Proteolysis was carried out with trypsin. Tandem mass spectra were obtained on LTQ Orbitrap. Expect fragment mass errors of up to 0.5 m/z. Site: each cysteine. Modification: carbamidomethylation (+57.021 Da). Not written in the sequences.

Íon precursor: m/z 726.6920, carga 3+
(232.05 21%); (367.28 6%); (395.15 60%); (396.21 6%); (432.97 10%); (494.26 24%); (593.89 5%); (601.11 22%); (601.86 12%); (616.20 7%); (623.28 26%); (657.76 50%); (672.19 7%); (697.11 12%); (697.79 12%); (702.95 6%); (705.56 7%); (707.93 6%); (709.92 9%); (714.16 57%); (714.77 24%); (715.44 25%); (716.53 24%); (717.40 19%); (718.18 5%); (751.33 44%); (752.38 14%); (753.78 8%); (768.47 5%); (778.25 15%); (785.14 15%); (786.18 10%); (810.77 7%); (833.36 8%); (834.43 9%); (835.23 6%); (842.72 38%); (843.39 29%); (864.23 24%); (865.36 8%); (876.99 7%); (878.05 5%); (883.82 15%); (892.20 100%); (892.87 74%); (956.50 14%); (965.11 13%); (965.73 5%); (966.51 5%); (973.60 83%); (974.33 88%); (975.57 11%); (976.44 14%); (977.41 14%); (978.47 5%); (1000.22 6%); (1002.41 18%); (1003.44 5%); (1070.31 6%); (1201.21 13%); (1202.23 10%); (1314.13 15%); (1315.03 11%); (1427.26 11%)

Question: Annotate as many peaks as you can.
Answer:
y2 +GR 232.05
y3 +Y 395.15
y4 +V 494.26
y5 +E 623.28
y6 +Q 751.33
y7 +I 864.23
y7++ 432.97
y12++ 697.11
y13++ +I 753.78
y14++ +N 810.77
y18++ 976.44
b7 672.19
b8 +I 785.14
b10 +GN 956.50
b11 +N 1070.31
b12++ +M 601.11
b13++ +L 657.76
b14++ +I 714.16
b15++ +Q 778.25
b16++ +E 842.72
b17++ +V 892.20
b18++ +Y 974.33
b19++ +G 1002.41
b14-H2O++ 705.56
b18-H2O++ 965.11
y3 M+1 396.21
y6 M+1 752.38
b8 M+1 786.18
y7 M+1 865.36

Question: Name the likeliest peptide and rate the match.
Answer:
1) NLGSDANIGNNMLIQEVYGR | near certain

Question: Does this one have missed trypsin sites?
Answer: No missed cleavages.

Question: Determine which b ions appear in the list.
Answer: b7, b8, b10, b11, b12, b13, b14, b15, b16, b17, b18 and b19.

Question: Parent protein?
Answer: Porin (C0Q88_11160, A0A2N4TS47, Ralstonia pickettii), residues 125 to 144 (not unique: other genes encoding it, 2).

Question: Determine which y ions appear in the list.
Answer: y2, y3, y4, y5, y6, y7, y12, y13, y14 and y18.